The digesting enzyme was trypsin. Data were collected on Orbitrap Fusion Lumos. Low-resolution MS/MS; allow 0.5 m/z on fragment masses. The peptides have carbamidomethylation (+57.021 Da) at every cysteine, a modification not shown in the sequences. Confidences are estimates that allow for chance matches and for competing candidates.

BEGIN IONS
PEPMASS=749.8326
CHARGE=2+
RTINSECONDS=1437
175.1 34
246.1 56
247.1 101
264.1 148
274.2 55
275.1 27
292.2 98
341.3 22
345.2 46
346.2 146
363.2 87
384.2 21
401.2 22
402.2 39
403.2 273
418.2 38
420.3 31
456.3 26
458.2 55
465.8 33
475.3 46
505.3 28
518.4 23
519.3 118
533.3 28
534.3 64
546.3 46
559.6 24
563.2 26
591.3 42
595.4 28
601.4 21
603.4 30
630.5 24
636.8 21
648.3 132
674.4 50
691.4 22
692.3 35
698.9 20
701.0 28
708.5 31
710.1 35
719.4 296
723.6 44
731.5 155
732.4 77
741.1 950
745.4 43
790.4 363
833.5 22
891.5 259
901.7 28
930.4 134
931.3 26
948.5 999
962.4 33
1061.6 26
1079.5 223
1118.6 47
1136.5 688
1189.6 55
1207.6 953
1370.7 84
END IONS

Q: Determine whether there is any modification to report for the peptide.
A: None.

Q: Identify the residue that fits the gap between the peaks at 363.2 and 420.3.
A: The gap is 57.1, which matches glycine (G), residue mass 57.0.

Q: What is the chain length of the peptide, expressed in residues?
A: It has 14 residues.

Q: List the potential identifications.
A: QYAGMGTAAETNER
Certainty: confident, 99%

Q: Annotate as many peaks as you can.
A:
175.1 y1
418.2 y3
519.3 y4
648.3 y5
719.4 y6
790.4 y7
891.5 y8
948.5 y9
1079.5 y10
1136.5 y11
1207.6 y12
1370.7 y13
292.2 b2
363.2 b3
420.3 b4
401.2 y3-NH3
930.4 y9-H2O
1118.6 y11-H2O
1189.6 y12-H2O
274.2 b2-H2O
345.2 b3-H2O
346.2 b3-NH3
402.2 b4-H2O
403.2 b4-NH3
533.3 b5-H2O
534.3 b5-NH3
591.3 b6-NH3
691.4 b7-H2O
692.3 b7-NH3
833.5 b9-H2O
962.4 b10-H2O
264.1 a2
741.1 parent-H2O 2+
931.3 y9-H2O iso1

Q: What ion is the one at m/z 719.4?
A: At m/z 719.4 the ion is y6, which denotes the last 6 residues (AETNER), charge 1+.

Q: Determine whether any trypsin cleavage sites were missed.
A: No site was missed.

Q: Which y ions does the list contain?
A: y1, y3, y4, y5, y6, y7, y8, y9, y10, y11, y12 and y13.

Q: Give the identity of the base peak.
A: The peak at m/z 948.5 comes from y9, that is, the last 9 residues (GTAAETNER), charge 1+.